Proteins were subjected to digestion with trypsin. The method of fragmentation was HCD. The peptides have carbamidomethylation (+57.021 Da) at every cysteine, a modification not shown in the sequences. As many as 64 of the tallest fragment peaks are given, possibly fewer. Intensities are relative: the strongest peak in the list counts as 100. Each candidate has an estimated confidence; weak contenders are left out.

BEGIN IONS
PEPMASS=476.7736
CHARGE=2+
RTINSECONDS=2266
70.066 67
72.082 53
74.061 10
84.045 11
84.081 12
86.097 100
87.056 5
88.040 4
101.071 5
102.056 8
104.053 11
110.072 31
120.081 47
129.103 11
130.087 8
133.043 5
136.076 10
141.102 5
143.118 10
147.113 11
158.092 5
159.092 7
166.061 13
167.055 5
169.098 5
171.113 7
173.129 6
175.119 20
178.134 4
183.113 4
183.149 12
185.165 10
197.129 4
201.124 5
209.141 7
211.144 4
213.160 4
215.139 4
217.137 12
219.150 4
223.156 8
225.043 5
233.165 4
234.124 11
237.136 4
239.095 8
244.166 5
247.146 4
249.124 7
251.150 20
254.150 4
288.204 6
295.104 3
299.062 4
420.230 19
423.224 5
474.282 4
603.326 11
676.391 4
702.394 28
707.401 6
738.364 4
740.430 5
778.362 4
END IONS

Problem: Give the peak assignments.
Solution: 175.119 = y1 | 288.204 = y2 | 474.282 = y3 | 603.326 = y4 | 702.394 = y5 | 420.230 = y6++ | 251.150 = b2 | 158.092 = y1-NH3 | 223.156 = a2 | 209.141 = internal HV-CO | 237.136 = internal HV | 72.082 = imm(V) | 84.045 = imm(E-H2O) | 86.097 = imm(L/I) | 102.056 = imm(E) | 110.072 = imm(H) | 159.092 = imm(W)

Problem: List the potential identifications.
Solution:
* LHVEWLR | 0.99

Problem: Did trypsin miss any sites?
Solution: No.